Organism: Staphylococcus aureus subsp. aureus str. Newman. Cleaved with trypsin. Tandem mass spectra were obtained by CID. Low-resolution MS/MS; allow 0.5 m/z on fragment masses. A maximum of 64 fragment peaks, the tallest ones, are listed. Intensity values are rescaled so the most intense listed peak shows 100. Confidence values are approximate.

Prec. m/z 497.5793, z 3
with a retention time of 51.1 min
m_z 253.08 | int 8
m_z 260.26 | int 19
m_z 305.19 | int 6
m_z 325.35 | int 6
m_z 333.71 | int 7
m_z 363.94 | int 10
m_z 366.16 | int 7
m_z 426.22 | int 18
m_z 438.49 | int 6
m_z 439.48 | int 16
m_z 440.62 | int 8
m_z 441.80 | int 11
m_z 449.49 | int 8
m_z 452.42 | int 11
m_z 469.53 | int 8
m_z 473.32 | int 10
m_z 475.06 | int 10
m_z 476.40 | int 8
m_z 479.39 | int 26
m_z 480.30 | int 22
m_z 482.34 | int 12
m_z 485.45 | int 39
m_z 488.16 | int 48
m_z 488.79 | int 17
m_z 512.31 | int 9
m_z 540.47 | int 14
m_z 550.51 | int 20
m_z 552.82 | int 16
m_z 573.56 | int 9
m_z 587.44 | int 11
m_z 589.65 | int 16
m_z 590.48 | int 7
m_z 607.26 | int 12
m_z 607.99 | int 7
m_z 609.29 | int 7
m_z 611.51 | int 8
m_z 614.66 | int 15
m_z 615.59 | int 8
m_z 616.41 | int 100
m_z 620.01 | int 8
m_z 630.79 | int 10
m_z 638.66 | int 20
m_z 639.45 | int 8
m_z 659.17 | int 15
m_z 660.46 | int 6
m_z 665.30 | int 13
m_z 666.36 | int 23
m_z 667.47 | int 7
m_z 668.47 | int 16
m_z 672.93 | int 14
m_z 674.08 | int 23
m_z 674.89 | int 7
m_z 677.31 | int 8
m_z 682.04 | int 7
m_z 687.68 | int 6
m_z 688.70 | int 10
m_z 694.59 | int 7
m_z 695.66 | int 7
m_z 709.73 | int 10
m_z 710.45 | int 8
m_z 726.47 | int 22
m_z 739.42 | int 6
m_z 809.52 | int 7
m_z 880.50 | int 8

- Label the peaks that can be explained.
  - 260.26: y2 +LK
- 512.31: y4 +HD
- 611.51: y5 +V
- 726.47: y6 +D
- 363.94: y6++
- 441.80: y8++ +GV
- 620.01: y11++ +INE
- 677.31: y12++ +D
- 253.08: b2 +HD
- 366.16: b3 +I
- 609.29: b5 +NE
- 305.19: b5++
- 666.36: b6 +G
- 333.71: b6++
- 880.50: b8 +VD
- 616.41: b11++ +VHD
- 672.93: b12++ +L
- 667.47: b6 iso1

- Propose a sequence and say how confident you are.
  - HDINEGVDVHDLK [99%]